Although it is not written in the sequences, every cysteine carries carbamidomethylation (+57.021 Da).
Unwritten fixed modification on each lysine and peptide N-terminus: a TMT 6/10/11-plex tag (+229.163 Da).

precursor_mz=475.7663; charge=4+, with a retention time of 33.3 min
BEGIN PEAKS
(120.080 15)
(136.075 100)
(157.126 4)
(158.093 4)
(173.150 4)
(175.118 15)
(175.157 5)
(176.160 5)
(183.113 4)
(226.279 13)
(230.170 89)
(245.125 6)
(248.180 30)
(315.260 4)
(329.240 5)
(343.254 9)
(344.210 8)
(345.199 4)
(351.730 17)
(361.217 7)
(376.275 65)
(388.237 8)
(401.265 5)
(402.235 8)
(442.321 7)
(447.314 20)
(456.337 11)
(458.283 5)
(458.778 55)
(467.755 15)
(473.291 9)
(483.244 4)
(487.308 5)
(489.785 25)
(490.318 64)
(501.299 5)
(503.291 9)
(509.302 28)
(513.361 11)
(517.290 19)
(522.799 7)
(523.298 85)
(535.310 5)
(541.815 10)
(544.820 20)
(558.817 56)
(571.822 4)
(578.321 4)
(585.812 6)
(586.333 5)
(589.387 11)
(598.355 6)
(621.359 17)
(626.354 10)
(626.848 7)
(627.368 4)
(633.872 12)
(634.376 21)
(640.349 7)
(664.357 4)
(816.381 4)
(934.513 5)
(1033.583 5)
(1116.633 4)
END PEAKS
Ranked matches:
1. KDVDEAYMNK 99%
PTMs: only the fixed ones; Chemical formula: C75[13C]12H141N16[15N]3O25S; Error: -1.0 ppm; Share of listed intensity explained: 55%; Measured neutral mass: 1899.036 Da; Residues the ladder does not order: K1-D2
Peak annotations:
136.08 immonium Y
230.17 whole tag
351.73 b2++
376.28 y1
401.27 b3++
458.78 b4++
473.29 y2-NH3
490.32 y2
523.30 b5++
558.82 b6++
621.36 y3
640.35 b7++
1116.63 b6

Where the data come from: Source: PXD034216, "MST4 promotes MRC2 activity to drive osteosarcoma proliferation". The origin of the sample is Homo sapiens. Recorded for this sample: strain: SaOS-2; material: osteosarcoma cells; tmt mix: MST4 overexpression and empty vector control, three replicates each. The proteins were cleaved with trypsin. For these measurements the instrument was Orbitrap Fusion and fragmentation was done by HCD.